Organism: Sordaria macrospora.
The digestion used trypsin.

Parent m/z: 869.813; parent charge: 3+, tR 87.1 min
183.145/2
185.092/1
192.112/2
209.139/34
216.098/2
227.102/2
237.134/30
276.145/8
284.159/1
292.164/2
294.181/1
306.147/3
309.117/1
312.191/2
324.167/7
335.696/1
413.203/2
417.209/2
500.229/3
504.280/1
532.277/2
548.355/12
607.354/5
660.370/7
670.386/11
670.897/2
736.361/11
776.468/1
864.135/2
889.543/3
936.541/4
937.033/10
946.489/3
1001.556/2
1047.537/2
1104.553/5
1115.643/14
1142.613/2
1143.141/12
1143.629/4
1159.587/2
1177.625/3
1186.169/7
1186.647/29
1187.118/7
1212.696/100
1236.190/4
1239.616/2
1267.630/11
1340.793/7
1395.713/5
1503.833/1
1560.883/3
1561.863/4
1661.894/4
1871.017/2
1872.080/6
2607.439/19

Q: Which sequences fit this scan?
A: HVSPSVEPLTGYKPPEIIDLFLR
Confidence: 99%

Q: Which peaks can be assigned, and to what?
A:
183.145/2 n/a
185.092/1 SP internal
192.112/2 n/a
209.139/34 a2
216.098/2 n/a
227.102/2 EP internal
237.134/30 b2
276.145/8 n/a
284.159/1 VSP internal
292.164/2 YK internal
294.181/1 PLT-H2O internal
306.147/3 n/a
309.117/1 n/a
312.191/2 PLT internal
324.167/7 b3
335.696/1 n/a
413.203/2 PSVE internal
417.209/2 b8++
500.229/3 n/a
504.280/1 n/a
532.277/2 PLTGY internal
548.355/12 y4
607.354/5 n/a
660.370/7 PLTGYK internal
670.386/11 n/a
670.897/2 y11++
736.361/11 b7
776.468/1 y6
864.135/2 precursor-NH3+++
889.543/3 y7
936.541/4 y16++
937.033/10 n/a
946.489/3 b9
1001.556/2 y8-NH3
1047.537/2 b10
1104.553/5 b11
1115.643/14 y9
1142.613/2 y20++
1143.141/12 n/a
1143.629/4 n/a
1159.587/2 n/a
1177.625/3 y21-NH3++
1186.169/7 y21++
1186.647/29 n/a
1187.118/7 n/a
1212.696/100 y10
1236.190/4 n/a
1239.616/2 n/a
1267.630/11 b12
1340.793/7 y11
1395.713/5 b13
1503.833/1 y12
1560.883/3 y13
1561.863/4 n/a
1661.894/4 y14
1871.017/2 n/a
1872.080/6 y16
2607.439/19 n/a

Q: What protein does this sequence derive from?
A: White collar 2 protein (SMACR_00185, A0A8S9A0X4), residues 182 to 204.

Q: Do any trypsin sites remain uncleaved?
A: Zero missed sites.

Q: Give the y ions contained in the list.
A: y4, y6, y7, y9, y10, y11, y12, y13, y14, y16, y20 and y21.